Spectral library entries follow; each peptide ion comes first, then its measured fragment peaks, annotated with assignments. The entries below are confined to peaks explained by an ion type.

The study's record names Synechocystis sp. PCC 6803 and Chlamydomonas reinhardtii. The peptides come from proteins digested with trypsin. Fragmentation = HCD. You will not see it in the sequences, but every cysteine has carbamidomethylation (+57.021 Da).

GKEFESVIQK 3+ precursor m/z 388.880
129.10 (100) y1-H2O+,
258.14 (95) y2-NH3+,
120.08 (68) Imm-F,
242.15 (67) internal IQ,
275.17 (58) y2+,
159.11 (55) internal SV-CO,
147.11 (50) y1+,
257.16 (49) y2-H2O+,
186.12 (49) b2+,
574.35 (46) y5+,
462.23 (33) b4+,
315.17 (31) b3+,
297.15 (29) b3-H2O+,
487.32 (27) y4+,
130.09 (22) y1-NH3+,
187.11 (21) internal SV,
660.30 (19) b6-H2O+,
678.31 (16) b6+,
277.12 (16) internal EF,
249.12 (15) internal EF-CO,
259.11 (14) internal EF-H2O,
591.28 (13) b5+,
185.16 (12) internal VI-CO,
194.63 (11) y3++,
213.16 (8) internal VI,
434.24 (8) a4+,
300.19 (8) internal SVI,
406.16 (7) internal EFE,
214.15 (6) internal IQ-CO
Estimated confidence: secure

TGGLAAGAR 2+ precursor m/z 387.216
445.25 (100) y5+,
615.35 (60) y7+,
216.10 (52) b3+,
374.21 (51) y4+,
672.38 (47) y8+,
159.08 (30) b2+,
131.08 (26) a2+,
303.18 (22) y3+,
558.33 (21) y6+,
175.12 (19) y1+,
286.15 (15) y3-NH3+,
143.12 (12) internal GL-CO,
171.11 (9) internal GL
Estimated confidence: secure

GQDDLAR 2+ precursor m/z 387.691
589.29 (100) y5+,
359.24 (43) y3+,
169.06 (35) b2-NH3+,
474.27 (34) y4+,
246.16 (31) y2+,
175.12 (28) y1+,
700.32 (27) y6-NH3+,
186.09 (27) b2+,
229.13 (7) y2-NH3+,
158.09 (7) a2+,
350.17 (6) y6-H2O++,
284.09 (5) b3-NH3+,
344.15 (5) internal DDL,
572.26 (4) y5-NH3+,
571.28 (3) y5-H2O+,
342.21 (2) y3-NH3+,
301.11 (2) b3+,
231.06 (2) internal DD,
457.24 (2) y4-NH3+,
399.11 (2) b4-NH3+,
379.18 (1) prec-NH3++,
201.12 (1) internal DL-CO,
456.26 (1) y4-H2O+,
229.12 (1) internal DL,
415.18 (1) internal DDLA
Estimated confidence: secure